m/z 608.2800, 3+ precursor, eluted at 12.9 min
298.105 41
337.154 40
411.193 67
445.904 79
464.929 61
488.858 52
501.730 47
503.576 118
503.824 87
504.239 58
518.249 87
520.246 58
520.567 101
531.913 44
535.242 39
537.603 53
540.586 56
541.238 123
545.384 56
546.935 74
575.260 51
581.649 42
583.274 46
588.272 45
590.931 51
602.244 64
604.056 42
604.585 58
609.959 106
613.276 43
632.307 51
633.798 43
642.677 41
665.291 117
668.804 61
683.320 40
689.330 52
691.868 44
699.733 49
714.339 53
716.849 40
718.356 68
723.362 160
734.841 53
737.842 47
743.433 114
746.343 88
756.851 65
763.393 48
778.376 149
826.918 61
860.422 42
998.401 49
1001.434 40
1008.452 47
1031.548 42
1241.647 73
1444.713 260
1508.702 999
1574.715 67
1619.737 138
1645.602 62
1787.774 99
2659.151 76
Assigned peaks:
  298.105 b3-NH3
  503.576 y12+++
  518.249 y4
  633.798 y10-NH3++
  665.291 y5
  746.343 y12-NH3++
  778.376 y6
  1008.452 y8
  1444.713 y12-CH4SO
  1508.702 y12
  1619.737 y13-H2O
Call: GQEPQM[Oxidation]KETIM[Oxidation]NQEK, 90%
Modifications: oxidation on M6 and oxidation on M11
Formula: C73H123N21O29S2
Theoretical neutral mass: 1821.8237 Da
Precursor error: -3.0 ppm
From protein: Transcription factor BTF3 (BTF3, P20290)
Protein's organism: Homo sapiens
Observed mass: 1821.818 Da
Order not fixed by the main ion series: G1-E3, P4-K7, E8-T9, N12-K15

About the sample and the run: Sample organism: Homo sapiens. Conditions of this sample: material: esophageal biopsy. Digestion enzyme: trypsin. The measurements were made on timsTOF Pro 2.